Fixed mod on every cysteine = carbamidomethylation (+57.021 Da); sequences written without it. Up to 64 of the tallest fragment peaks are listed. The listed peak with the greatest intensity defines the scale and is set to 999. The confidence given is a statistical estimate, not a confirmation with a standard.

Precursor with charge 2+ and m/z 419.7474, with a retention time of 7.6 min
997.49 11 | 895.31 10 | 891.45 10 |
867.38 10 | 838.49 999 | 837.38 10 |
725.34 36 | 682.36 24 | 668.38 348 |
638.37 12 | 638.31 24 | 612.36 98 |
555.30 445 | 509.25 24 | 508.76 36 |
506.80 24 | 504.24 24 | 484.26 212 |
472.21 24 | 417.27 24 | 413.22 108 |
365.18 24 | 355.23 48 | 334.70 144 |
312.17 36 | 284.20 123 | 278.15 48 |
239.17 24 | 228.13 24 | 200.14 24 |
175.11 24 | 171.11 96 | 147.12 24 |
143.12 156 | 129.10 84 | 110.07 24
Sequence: GILAATHR (good)
Mods: none; Formula: C36H63N13O10; Theoretical neutral mass: 837.4821 Da; Precursor mass error: -2.2 ppm; Explained intensity: 81%; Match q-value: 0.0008; Measured neutral mass: 837.480 Da; Order taken from the database: G1-I2, T6-R8
Annotated peaks: 110.07 = imm. H | 143.12 = a(2) | 171.11 = b(2) | 278.15 = y(5)++ | 284.20 = b(3) | 334.70 = y(6)++ | 355.23 = b(4) | 413.22 = y(3) | 484.26 = y(4) | 555.30 = y(5) | 668.38 = y(6) | 838.49 = precursor

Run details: Recorded for this sample: organism: Schwanniomyces etchellsii; strain: CECT 11406; material: yeast cells. Protease for the digest: trypsin. Which instrument? TripleTOF 6600+.